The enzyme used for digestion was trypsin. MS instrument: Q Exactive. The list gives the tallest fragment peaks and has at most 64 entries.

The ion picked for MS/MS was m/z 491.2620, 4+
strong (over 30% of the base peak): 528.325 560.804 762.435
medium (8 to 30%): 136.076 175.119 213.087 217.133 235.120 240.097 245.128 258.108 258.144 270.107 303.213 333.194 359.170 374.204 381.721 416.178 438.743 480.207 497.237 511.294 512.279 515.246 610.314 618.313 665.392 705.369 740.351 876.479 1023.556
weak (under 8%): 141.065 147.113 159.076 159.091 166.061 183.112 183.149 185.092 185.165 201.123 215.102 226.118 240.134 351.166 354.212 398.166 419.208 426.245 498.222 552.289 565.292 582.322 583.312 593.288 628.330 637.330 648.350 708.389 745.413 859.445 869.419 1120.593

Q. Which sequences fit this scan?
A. {"GTEQVIVDPFNPHPQKR": 0.99}

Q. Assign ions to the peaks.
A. 141.065 (b2-H2O), 159.076 (b2), 175.119 (y1), 185.092 (DP-CO internal), 213.087 (DP internal), 215.102 (VD internal), 217.133 (PF-CO internal), 226.118 (PQ internal), 235.120 (PH internal), 240.097 (EQ-H2O internal), 245.128 (PF internal), 258.108 (EQ internal), 270.107 (b3-H2O), 303.213 (y2), 333.194 (y5^2), 354.212 (PQK internal), 359.170 (PFN internal), 374.204 (y9^3), 381.721 (y6^2), 398.166 (b4-H2O), 416.178 (b4), 438.743 (y7^2), 497.237 (b5-H2O), 498.222 (b5-NH3), 511.294 (y4-NH3), 512.279 (y8^2), 515.246 (b5), 528.325 (y4), 552.289 (y9-NH3^2), 560.804 (y9^2), 610.314 (b6-H2O), 618.313 (y10^2), 628.330 (b6), 648.350 (y5-NH3), 745.413 (y6-NH3), 762.435 (y6), 859.445 (y7-NH3), 876.479 (y7), 1023.556 (y8), 1120.593 (y9)

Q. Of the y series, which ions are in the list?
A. y1, y2, y4, y5, y6, y7, y8, y9 and y10.